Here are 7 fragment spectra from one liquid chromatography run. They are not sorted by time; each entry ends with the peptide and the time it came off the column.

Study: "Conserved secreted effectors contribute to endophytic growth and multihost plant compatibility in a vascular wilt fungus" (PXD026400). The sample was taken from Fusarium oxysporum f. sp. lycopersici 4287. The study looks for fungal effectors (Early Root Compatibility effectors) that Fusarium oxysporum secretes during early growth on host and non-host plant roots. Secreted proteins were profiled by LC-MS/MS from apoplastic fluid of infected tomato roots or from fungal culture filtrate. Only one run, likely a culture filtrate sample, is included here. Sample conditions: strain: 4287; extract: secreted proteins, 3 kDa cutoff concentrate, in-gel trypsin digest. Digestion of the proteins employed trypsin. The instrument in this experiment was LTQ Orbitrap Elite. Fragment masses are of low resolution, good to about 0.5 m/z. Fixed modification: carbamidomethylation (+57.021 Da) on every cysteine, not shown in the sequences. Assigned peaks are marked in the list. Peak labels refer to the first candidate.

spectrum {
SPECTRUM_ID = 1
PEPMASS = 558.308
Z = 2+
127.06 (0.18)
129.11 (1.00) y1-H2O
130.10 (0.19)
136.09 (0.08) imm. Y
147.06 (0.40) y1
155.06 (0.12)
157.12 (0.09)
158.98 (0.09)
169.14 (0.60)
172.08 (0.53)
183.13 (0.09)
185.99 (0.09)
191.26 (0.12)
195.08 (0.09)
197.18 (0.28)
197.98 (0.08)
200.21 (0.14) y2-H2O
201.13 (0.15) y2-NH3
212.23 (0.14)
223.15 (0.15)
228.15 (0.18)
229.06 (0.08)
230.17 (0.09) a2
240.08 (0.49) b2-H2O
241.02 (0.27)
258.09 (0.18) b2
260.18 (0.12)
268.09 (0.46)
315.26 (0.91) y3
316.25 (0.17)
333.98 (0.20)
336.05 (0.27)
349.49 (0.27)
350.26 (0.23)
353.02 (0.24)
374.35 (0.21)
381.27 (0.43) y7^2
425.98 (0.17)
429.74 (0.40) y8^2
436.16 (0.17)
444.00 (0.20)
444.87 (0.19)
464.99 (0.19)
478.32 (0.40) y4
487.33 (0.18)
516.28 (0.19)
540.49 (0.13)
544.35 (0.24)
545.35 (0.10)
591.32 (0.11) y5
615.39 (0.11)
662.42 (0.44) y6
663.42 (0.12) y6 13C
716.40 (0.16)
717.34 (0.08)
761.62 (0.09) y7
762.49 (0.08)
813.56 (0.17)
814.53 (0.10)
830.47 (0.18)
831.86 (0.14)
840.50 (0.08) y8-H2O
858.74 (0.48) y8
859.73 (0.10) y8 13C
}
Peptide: EQPVALYPAK
How sure: 99%
Other possibilities: -
RT: 39.1 min

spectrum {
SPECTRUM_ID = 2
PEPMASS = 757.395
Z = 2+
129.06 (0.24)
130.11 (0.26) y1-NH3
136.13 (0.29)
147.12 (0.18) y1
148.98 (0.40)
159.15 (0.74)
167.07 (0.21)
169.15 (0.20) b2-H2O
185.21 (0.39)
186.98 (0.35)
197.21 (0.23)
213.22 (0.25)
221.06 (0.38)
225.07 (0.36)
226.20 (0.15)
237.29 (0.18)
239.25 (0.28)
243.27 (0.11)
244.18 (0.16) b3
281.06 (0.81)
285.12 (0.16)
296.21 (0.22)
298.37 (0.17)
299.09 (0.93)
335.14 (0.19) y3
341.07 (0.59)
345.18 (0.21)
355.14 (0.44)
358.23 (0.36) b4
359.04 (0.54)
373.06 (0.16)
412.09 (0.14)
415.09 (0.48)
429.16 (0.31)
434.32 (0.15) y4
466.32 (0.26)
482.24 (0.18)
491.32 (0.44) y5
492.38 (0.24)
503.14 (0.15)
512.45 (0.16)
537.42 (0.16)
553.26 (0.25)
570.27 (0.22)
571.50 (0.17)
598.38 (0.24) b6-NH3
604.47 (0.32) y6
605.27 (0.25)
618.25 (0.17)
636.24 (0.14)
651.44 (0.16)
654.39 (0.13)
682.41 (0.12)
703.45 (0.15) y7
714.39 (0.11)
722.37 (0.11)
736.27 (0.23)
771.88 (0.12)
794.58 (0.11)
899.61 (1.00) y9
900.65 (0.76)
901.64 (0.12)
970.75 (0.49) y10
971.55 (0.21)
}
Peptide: DAGNWAPVVLGVGMK
How sure: 99%
Other possibilities: -
RT: 99.2 min

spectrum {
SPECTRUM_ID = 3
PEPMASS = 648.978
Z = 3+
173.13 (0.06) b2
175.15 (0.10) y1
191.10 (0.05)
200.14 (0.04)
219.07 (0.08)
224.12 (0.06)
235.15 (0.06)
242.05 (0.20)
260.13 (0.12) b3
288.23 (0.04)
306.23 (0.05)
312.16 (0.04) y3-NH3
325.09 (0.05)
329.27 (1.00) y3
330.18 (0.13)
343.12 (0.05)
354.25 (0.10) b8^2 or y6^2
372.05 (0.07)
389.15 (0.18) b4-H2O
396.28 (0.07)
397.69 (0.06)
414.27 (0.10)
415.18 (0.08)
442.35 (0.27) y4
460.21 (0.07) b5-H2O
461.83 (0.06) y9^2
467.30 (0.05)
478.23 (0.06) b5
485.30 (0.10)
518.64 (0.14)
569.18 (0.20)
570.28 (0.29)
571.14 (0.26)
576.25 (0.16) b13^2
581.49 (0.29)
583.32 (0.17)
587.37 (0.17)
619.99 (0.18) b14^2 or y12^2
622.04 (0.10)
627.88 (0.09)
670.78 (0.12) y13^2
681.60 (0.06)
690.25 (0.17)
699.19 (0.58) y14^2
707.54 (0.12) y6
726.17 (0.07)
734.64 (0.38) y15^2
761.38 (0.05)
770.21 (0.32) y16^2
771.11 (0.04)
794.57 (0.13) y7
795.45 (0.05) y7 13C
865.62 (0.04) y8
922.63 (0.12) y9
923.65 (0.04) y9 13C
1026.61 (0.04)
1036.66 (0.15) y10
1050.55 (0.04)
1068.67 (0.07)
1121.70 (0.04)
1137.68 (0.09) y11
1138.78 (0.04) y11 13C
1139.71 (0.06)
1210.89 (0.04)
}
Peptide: DGSM[Oxidation]AAGTTTNGASHKIPGR
How sure: 99%
Other possibilities: -
RT: 20.2 min

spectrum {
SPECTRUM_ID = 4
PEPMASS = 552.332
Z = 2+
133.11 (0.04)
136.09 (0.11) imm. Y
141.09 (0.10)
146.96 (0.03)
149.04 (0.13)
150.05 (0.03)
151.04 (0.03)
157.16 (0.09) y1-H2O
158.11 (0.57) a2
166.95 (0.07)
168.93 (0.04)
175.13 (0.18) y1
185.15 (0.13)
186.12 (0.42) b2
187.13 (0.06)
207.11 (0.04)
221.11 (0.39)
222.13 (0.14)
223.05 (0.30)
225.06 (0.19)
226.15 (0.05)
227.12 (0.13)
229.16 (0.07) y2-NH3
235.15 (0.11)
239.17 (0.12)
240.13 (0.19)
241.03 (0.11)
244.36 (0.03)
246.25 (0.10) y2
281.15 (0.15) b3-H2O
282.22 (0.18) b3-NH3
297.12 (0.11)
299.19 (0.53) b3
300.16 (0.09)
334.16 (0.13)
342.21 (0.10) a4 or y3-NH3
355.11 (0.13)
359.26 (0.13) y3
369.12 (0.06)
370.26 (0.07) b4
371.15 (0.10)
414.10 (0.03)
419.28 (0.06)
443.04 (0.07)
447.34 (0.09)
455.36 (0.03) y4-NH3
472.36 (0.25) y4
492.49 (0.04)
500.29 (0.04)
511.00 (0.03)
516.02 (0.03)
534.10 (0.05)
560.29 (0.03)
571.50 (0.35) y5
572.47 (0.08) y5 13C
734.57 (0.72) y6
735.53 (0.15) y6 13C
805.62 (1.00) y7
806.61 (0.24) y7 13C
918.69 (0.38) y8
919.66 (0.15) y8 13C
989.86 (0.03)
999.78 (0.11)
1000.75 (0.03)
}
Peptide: NALAYVILAR
How sure: 99%
Other possibilities: -
RT: 78.0 min

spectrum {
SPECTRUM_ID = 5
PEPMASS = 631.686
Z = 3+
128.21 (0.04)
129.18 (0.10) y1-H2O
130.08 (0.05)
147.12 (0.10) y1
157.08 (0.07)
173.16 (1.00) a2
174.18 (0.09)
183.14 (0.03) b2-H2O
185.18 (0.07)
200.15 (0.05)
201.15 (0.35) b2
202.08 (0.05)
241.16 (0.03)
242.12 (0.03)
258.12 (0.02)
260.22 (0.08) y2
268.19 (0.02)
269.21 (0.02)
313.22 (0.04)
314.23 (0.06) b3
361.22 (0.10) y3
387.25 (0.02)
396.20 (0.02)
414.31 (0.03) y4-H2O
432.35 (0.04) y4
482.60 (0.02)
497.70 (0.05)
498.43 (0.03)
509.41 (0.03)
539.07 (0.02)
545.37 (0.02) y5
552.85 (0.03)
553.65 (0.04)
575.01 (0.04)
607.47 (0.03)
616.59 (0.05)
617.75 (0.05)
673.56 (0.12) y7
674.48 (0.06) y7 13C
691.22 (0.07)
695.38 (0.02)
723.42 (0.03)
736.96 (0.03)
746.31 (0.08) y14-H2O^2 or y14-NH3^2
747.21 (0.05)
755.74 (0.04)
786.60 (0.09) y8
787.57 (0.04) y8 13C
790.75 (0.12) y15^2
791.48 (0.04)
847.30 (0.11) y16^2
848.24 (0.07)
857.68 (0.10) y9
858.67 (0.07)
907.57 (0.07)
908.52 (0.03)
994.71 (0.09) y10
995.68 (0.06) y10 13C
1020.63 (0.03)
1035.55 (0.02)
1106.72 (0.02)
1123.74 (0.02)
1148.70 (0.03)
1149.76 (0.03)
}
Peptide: TVLAQEEQHAIGALATLK
How sure: 99%
Other possibilities: -
RT: 79.4 min

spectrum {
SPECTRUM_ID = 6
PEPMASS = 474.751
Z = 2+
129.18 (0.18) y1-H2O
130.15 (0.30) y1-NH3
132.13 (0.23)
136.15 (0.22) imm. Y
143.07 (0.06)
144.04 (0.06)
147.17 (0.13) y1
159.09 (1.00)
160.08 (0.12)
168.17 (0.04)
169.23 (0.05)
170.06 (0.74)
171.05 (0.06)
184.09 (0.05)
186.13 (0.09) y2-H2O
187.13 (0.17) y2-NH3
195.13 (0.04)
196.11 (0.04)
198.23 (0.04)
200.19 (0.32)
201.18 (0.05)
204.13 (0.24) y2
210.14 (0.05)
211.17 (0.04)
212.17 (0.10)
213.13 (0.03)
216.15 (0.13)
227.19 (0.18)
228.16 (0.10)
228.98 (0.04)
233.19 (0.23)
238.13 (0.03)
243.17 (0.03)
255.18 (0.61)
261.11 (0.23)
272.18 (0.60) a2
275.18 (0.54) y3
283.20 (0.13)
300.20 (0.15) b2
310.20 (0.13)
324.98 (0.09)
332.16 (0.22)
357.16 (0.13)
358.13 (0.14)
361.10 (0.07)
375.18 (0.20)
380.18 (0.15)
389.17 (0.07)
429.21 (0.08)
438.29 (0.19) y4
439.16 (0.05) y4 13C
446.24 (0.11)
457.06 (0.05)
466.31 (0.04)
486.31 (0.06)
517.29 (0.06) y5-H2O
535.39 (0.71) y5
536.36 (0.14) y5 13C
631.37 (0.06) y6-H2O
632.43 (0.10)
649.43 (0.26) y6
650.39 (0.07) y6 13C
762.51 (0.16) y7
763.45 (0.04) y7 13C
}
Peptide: WLNPYAGK
How sure: 99%
Other possibilities: -
RT: 46.2 min

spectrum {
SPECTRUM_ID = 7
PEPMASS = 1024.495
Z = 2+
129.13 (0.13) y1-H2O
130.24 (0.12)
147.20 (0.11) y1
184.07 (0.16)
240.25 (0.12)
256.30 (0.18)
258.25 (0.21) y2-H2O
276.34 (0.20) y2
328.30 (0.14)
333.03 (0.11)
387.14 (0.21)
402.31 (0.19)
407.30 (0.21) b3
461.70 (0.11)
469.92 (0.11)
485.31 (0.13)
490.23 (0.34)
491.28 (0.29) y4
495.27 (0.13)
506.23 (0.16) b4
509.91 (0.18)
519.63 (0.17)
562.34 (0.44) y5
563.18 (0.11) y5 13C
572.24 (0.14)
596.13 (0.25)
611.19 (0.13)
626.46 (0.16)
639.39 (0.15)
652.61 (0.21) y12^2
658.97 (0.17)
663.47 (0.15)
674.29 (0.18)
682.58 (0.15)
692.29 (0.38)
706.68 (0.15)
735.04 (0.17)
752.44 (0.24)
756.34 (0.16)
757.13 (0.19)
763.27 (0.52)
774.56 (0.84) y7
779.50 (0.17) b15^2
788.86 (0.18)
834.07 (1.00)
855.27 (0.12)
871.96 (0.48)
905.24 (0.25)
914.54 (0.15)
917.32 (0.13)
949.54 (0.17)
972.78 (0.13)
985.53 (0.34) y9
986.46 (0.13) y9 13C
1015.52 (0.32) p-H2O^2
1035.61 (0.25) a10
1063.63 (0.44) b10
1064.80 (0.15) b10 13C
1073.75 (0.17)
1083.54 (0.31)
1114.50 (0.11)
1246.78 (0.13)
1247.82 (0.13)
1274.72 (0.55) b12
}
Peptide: SYRVPAANGFPNPDASQEK
How sure: 99%
Other possibilities: -
RT: 47.1 min